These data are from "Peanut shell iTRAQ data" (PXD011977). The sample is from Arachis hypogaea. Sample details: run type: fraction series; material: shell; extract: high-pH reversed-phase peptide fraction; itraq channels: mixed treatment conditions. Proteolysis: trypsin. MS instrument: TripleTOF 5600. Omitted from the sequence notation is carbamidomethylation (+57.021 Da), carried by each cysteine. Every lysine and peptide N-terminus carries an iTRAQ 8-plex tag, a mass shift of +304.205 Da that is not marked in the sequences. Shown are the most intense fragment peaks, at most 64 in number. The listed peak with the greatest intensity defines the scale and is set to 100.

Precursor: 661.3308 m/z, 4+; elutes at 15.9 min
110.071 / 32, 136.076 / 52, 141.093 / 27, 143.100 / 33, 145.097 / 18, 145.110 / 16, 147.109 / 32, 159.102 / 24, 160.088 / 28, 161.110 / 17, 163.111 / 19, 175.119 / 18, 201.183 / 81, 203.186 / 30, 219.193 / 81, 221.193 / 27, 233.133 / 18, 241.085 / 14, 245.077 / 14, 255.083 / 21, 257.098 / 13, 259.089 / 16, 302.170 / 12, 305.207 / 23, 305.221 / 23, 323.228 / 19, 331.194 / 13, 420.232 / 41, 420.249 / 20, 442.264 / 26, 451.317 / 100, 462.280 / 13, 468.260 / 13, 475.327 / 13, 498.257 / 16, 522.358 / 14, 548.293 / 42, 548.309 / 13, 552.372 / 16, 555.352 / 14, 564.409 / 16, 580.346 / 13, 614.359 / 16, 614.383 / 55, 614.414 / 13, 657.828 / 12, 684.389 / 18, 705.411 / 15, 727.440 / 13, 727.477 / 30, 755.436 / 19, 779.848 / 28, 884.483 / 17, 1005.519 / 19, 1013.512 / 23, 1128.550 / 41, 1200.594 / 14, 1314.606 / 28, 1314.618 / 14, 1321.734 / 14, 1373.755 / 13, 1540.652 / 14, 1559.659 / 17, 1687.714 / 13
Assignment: HLEAEEDADEDEEVIYK (prob. 99%)
Modified residues: only the fixed ones
Elemental formula: C100[13C]14H176N26[15N]2O43
Precursor mass error: +3.2 ppm
Intensity explained: 35%
Backbone bonds with an ion: 13 of 16
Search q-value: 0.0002
Protein: phenylalanine--tRNA ligase (Ahy_A01g000278, A0A445EJS6)
Position in protein: 50-66
Taxon: Arachis hypogaea
Neutral mass: 2641.294 Da
Matched peaks: Imm-H at 110.071, Imm-Y at 136.076, b1 at 442.264, y1 at 451.317, b6-H2O^2+ at 498.257, b2 at 555.352, y2 at 614.383, b3 at 684.389, a4 at 727.440, y3 at 727.477, b4 at 755.436, b11^2+ at 779.848, b5 at 884.483, b6 at 1013.512, b7 at 1128.550, b9 at 1314.606, b11-H2O at 1540.652, b12 at 1687.714